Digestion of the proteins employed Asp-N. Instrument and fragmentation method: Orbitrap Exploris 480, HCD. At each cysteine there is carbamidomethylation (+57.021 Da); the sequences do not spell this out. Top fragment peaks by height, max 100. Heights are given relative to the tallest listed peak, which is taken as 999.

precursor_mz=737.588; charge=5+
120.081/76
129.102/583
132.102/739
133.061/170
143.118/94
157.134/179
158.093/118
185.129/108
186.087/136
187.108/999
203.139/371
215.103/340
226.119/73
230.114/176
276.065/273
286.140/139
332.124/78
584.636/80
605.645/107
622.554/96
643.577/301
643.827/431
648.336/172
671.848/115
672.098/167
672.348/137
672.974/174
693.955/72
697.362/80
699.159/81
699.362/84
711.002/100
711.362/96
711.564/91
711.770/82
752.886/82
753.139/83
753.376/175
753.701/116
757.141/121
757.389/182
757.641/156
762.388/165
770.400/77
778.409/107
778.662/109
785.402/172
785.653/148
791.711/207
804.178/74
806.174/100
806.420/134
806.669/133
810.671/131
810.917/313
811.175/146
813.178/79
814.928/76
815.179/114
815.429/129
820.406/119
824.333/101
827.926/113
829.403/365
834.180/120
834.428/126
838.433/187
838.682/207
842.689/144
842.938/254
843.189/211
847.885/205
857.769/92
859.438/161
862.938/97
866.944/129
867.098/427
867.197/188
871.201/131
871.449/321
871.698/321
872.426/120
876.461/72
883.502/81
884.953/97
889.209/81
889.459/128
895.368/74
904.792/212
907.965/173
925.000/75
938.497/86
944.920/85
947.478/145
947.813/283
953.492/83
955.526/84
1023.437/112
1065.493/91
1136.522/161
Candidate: DCFCKIAAGIKNNSN[Deamidated]GHQLKDLILQKGITQNAL, moderate / DCFCKIAAGIKN[Deamidated]NSNGHQLKDLILQKGITQNAL, very low / DCFCKIAAGIKNN[Deamidated]SNGHQLKDLILQKGITQNAL, very low
Measured neutral mass: 3682.904 Da
Assignments for the leading candidate:
ion	m/z
y(1)	132.102
y(2)	203.139
b(2)	276.065
b(9)	1023.437
b(10)	1136.522
b(15)++	847.885
b(17)++	944.920
b(18)+++	672.974
b(19)++	1065.493
b(21)+++	791.711
b(22)+++	829.403
b(23)+++	867.098
b(24)+++	904.792
b(25)+++	947.478
y(2)-H2O	185.129
y(7)-NH3	699.362
y(9)-NH3	955.526
imm. F	120.081
b(25)+++ iso1	947.813